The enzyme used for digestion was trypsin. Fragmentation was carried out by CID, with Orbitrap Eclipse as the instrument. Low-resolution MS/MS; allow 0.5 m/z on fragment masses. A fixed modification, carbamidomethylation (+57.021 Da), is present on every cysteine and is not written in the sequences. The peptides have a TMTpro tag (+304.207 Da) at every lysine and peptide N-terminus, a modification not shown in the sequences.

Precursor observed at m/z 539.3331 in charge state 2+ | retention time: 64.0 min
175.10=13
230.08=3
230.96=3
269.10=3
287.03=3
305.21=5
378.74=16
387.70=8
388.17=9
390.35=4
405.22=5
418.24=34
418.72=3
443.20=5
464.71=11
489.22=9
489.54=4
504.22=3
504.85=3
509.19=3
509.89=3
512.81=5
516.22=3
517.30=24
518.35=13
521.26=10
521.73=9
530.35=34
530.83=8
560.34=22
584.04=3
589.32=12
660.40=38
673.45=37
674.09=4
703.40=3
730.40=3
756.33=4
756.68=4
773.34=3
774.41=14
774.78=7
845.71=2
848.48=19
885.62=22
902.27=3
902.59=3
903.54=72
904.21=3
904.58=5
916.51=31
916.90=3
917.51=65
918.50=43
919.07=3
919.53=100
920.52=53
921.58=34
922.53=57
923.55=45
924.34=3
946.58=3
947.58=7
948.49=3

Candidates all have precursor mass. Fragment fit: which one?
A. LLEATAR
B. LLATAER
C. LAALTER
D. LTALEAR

Answer C: LAALTER. Totals of matched b and y ions: 4 for A, 6 for B, 11 for C and 5 for D.

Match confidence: very strong, 99%
Peak annotations:
175.10: y1
405.22: y3
589.32: y5
660.40: y6
418.24: b1
489.22: b2
560.34: b3
673.45: b4
774.41: b5
903.54: b6
388.17: y3-NH3
885.62: b6-H2O
390.35: a1
530.35: prec-H2O²⁺